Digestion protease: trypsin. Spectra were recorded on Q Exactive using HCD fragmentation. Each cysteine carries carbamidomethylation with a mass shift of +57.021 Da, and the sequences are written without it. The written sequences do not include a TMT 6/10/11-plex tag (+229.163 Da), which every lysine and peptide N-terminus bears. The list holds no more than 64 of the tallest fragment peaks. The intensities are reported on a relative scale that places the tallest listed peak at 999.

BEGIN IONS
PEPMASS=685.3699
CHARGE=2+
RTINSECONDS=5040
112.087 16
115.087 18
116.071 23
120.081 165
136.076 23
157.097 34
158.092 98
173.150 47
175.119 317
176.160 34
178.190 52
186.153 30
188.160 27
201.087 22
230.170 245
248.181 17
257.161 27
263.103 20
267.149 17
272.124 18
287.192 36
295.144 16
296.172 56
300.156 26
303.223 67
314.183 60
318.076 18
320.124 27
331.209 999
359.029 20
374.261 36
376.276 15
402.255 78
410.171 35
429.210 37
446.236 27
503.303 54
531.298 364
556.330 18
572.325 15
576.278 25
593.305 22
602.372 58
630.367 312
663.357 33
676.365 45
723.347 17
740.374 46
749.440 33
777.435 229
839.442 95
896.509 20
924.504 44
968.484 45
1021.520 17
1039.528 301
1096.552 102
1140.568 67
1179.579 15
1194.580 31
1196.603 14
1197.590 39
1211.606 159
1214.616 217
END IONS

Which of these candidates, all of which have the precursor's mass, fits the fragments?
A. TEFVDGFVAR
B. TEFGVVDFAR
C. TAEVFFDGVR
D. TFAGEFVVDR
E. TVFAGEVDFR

TAEVFFDGVR, candidate C.

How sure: 0.99
Fragment matches: {"y1": 175.119, "y3": 331.209, "y4": 446.236, "y5": 593.305, "y6": 740.374, "y7": 839.442, "y8": 968.484, "b2": 402.255, "b3": 531.298, "b4": 630.367, "b5": 777.435, "b6": 924.504, "b7": 1039.528, "b8": 1096.552, "y1-NH3": 158.092, "y2-NH3": 257.161, "y3-NH3": 314.183, "y4-NH3": 429.210, "y5-NH3": 576.278, "y6-NH3": 723.347, "b7-H2O": 1021.520, "a1": 303.223, "a2": 374.261, "a3": 503.303, "a4": 602.372, "a5": 749.440, "a6": 896.509, "precursor-H2O++": 676.365, "internal-GV": 157.097, "internal-AE": 201.087, "internal-FD": 263.103, "internal-FF-CO": 267.149, "internal-DGV": 272.124, "internal-FF": 295.144, "internal-AEV": 300.156, "internal-FDG": 320.124, "internal-FFD": 410.171, "imm(R-NH3)": 112.087, "imm(F)": 120.081, "whole tag": 230.170}